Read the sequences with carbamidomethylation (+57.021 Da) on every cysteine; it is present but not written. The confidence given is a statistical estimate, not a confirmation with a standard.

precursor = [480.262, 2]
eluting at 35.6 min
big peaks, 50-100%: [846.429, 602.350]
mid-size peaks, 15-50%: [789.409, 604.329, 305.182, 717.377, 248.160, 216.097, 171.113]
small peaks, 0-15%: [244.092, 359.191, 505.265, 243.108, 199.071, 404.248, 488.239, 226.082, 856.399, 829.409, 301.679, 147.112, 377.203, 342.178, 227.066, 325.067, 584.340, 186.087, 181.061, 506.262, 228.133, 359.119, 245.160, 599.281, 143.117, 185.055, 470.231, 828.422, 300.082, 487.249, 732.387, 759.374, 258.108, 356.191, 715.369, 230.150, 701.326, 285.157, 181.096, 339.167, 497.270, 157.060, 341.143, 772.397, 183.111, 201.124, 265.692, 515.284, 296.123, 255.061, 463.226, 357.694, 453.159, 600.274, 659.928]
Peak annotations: 147.112 -> y1 +K | 248.160 -> y2 +T | 377.203 -> y3 +E | 505.265 -> y4 +Q | 604.329 -> y5 +V | 732.387 -> y6 +Q | 789.409 -> y7 +G | 846.429 -> y8 +G | 171.113 -> b2 +IG | 228.133 -> b3 +G | 356.191 -> b4 +Q | 230.150 -> y2-H2O | 359.191 -> y3-H2O | 487.249 -> y4-H2O | 488.239 -> y4-NH3 | 715.369 -> y6-NH3 | 357.694 -> y6-H2O++ | 828.422 -> y8-H2O | 829.409 -> y8-NH3 | 339.167 -> b4-NH3 | 143.117 -> a2 | 186.087 -> internal GQ | 243.108 -> internal GGQ | 258.108 -> internal QE | 285.157 -> internal GQV | 342.178 -> internal GGQV
Leading candidate: IGGQVQETK
Match confidence: confident, 99%
Close rivals: none close
Monoisotopic mass: 958.5084 Da
Cleavages seen: 8 of 8
Order not shown by the fragments: none
Looks chimeric with: NEDPTVGTK (2+, m/z 480.73): 244.092 -> b2 | 305.182 -> y3 | 359.119 -> b3 | 404.248 -> y4 | 602.350 -> y6 | 717.377 -> y7

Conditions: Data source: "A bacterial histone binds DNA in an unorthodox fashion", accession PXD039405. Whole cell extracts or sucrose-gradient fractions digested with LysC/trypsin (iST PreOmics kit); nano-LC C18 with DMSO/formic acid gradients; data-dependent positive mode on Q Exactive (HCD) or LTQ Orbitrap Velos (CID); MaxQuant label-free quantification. Recorded for this sample: organism: Bdellovibrio bacteriovorus; material: cells; extract: whole cell extract; method: Q Exactive, HCD, 120 min gradient. Protein cleavage by trypsin. The technique used to fragment the peptides was HCD.